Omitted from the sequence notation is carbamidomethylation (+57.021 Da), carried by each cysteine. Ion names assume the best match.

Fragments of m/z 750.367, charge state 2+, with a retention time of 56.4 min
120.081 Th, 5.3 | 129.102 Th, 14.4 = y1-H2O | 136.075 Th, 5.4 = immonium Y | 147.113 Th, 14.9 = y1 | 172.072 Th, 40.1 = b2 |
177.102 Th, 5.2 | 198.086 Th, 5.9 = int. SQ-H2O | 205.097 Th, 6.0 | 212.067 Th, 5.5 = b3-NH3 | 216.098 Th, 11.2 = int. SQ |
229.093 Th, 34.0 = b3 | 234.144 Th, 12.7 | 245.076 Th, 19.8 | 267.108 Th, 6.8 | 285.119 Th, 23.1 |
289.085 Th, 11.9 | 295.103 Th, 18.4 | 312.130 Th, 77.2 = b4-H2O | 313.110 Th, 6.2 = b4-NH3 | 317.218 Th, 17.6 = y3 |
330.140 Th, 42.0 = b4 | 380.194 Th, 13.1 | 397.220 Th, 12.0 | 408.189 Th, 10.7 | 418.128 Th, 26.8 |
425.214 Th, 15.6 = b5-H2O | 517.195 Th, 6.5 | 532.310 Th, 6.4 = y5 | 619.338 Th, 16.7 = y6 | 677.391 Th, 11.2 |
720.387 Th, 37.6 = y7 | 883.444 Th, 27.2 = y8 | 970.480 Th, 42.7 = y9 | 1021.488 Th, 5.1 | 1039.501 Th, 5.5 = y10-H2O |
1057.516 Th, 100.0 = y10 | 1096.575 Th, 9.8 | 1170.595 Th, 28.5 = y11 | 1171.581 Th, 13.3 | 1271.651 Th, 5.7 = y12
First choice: NGGTISSYTSSQGLK, 99%
Calculated monoisotopic mass: 1498.7264 Da; Species: Nematostella vectensis; Measured neutral mass: 1498.719 Da; Order not shown by the fragments: N1-G2, S11-Q12, G13-L14

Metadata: Organism of origin: Nematostella vectensis. enzyme=trypsin. Note that the data were acquired on Q Exactive with HCD fragmentation.